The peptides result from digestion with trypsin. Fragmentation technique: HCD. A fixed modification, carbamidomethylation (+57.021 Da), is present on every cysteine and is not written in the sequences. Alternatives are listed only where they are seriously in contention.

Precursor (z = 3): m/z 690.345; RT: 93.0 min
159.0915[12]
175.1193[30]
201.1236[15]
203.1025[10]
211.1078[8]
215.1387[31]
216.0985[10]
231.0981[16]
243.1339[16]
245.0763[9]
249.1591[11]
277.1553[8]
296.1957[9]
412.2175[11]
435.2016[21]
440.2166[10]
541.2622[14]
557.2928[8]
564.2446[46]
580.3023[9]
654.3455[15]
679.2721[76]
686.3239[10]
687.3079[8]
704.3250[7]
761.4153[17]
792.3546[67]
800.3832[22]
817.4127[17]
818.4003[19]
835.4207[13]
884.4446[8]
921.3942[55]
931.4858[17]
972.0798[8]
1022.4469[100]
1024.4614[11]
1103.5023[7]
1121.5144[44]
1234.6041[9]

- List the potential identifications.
  IENTLTYIVTELDEMER 0.99

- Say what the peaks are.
  - y1, 175.1193
- y3, 435.2016
- y4, 564.2446
- y5, 679.2721
- y6, 792.3546
- y7, 921.3942
- y8, 1022.4469
- y9, 1121.5144
- y10, 1234.6041
- b2, 243.1339
- b7, 835.4207
- y9-H2O, 1103.5023
- b4-H2O, 440.2166
- b6-H2O, 654.3455
- b7-H2O, 817.4127
- b7-NH3, 818.4003
- b8-NH3, 931.4858
- a2, 215.1387
- internal-VT, 201.1236
- internal-TE-CO, 203.1025
- internal-NT, 216.0985
- internal-TE, 231.0981
- internal-DE, 245.0763
- internal-YI-CO, 249.1591
- internal-YI, 277.1553

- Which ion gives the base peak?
  Ion y8 is the peak at m/z 1022.4469: the last 8 residues (TELDEMER), charge 1+.

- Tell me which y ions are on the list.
  y1, y3, y4, y5, y6, y7, y8, y9 and y10.

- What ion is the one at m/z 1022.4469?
  What appears at m/z 1022.4469 is y8, namely the last 8 residues (TELDEMER), charge 1+.